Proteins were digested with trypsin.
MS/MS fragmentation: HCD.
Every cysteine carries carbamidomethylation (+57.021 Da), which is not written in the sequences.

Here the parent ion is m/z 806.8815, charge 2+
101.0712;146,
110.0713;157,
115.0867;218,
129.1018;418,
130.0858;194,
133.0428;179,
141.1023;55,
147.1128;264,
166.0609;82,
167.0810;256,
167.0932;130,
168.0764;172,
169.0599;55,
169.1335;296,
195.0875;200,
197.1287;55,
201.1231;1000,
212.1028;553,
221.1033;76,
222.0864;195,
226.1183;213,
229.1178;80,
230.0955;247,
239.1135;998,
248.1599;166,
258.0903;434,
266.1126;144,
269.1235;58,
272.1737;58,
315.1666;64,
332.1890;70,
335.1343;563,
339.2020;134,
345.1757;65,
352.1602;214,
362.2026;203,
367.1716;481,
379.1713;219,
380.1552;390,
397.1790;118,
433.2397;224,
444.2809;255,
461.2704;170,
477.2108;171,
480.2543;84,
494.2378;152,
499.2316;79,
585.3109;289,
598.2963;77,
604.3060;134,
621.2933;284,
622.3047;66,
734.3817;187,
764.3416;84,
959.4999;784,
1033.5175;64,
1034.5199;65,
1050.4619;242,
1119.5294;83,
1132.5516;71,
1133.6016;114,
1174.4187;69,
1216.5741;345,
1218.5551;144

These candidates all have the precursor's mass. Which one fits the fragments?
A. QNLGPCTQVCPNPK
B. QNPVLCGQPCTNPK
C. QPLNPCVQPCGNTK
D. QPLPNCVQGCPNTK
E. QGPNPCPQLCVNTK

The answer is E.

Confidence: near certain, 99%
Peak identities:
  147.11 y_1
  248.16 y_2
  362.20 y_3
  461.27 y_4
  621.29 y_5
  734.38 y_6
  959.50 y_8
  480.25 y_8 2+
  1119.53 y_9
  1216.57 y_10
  397.18 b_4
  494.24 b_5
  129.10 y_1-H2O
  130.09 y_1-NH3
  345.18 y_3-NH3
  168.08 b_2-H2O
  169.06 b_2-NH3
  266.11 b_3-NH3
  379.17 b_4-H2O
  380.16 b_4-NH3
  477.21 b_5-NH3
  101.07 a_1
  269.12 int(GPN)
  315.17 int(VNT)
  339.20 int(PQL)
  499.23 int(CPQL)
  598.30 int(PQLCV)
  133.04 imm C(cam)